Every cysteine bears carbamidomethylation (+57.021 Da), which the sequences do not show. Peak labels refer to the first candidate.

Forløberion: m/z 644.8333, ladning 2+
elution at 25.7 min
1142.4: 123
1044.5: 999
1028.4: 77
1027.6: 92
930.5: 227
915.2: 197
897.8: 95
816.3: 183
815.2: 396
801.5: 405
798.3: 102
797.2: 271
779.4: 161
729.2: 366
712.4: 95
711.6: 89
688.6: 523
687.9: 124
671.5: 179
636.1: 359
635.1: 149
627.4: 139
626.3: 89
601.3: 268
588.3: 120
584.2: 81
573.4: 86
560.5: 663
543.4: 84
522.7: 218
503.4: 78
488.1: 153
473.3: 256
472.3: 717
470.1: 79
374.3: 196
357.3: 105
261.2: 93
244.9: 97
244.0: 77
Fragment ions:
* 261.2 = y2
* 374.3 = y3
* 503.4 = y4
* 560.5 = y5
* 688.6 = y6
* 801.5 = y7
* 930.5 = y8
* 1044.5 = y9
* 522.7 = y9++
* 588.3 = y10++
* 244.9 = b2
* 488.1 = b4
* 601.3 = b5
* 729.2 = b6
* 915.2 = b8
* 1142.4 = b10
* 244.0 = y2-NH3
* 357.3 = y3-NH3
* 470.1 = b4-H2O
* 584.2 = b5-NH3
* 712.4 = b6-NH3
* 636.1 = parent-H2O++
Call: LMNEIQGELNK
ID confidence: 99%
Formula: C54H93N15O19S | Calculated mass: 1287.6493 Da | Precursor mass error: +2.1 ppm | Matched intensity: 63% | Bond coverage: 10 of 10 | Cleavage: one end was not made by the enzyme | Stretches of unproven order: none

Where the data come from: The study's record names Acetobacterium wieringae and Anaerotignum neopropionicum DSM 3847. Experimental condition: strain: Acetobacterium wieringae strain JM + Anaerotignum neopropionicum DSM 3847; material: cell pellet; treatment: carbon monoxide with 20 mM acetate; medium: basal medium with 1 mM formate, 0.1 g/L yeast extract, 20 mM acetate, CO/N2/CO2 (50:30:20) headspace; time: day 15; extract: SDS lysate, in-gel trypsin digest; fraction: gel slice 1. Proteins were subjected to digestion with trypsin. Spectra were recorded on LTQ Orbitrap using CID fragmentation. Fragment tolerance: 0.5 m/z.